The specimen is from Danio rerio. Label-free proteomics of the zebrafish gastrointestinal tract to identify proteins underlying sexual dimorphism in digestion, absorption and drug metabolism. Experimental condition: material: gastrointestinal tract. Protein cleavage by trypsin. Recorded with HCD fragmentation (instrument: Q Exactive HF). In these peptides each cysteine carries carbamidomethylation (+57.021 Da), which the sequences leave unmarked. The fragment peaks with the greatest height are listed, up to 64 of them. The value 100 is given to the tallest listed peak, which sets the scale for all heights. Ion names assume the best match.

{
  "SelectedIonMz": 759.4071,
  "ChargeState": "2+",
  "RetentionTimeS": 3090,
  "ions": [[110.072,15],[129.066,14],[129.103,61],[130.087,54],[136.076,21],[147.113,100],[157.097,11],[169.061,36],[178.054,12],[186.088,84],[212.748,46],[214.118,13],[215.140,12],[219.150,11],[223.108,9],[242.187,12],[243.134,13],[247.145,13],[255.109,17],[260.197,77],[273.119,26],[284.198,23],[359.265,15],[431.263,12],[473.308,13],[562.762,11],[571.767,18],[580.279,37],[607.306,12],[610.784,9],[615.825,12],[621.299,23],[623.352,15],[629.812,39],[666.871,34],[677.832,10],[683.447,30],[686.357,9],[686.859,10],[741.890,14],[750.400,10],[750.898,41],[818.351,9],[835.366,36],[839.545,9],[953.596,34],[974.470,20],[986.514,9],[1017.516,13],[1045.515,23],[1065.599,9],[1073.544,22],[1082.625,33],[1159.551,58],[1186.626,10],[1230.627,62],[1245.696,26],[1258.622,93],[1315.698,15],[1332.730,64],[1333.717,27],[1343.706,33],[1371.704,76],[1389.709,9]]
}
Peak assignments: 147.113 (y1), 1258.622 (b11), 186.088 (b2), 260.197 (y2), 1371.704 (b12), 1332.730 (y11), 1230.627 (a11), 129.103 (y1-H2O), 1159.551 (b10), 130.087 (y1-NH3), 750.898 (prec-NH3++), 629.812 (b11++), 580.279 (b10++), 169.061 (b2-NH3), 835.366 (b7), 666.871 (y11++), 953.596 (y8), 1082.625 (y9), 1343.706 (a12), 683.447 (y6), 273.119 (b3), 1245.696 (y10), 621.299 (b11-NH3++), 1045.515 (b9), 136.076 (imm Y), 571.767 (b10-NH3++), 255.109 (b3-H2O), 623.352 (y10++), 359.265 (y3), 1315.698 (y11-NH3), 1017.516 (a9), 473.308 (y4), 214.118 (internal NV), 242.187 (y2-H2O), 686.859 (b12++ M+1), 750.400 (prec-H2O++), 818.351 (b7-NH3), 686.357 (b12++), 1065.599 (y9-NH3), 839.545 (y7)
Candidates:
1. GQSYENRPLNVLK (almost certain, 99%)
Modifications: none | Theoretical neutral mass: 1516.7998 Da | Error: -0.1 ppm | Explained intensity: 80% | Bond coverage: 10 of 12 | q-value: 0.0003 | Protein match: Carboxypeptidase A1 (cpa1, Q4VBJ2) | Protein's organism: Danio rerio | Peptide ends: one end was not made by the enzyme | Order not shown by the fragments: G1-Q2, P8-L9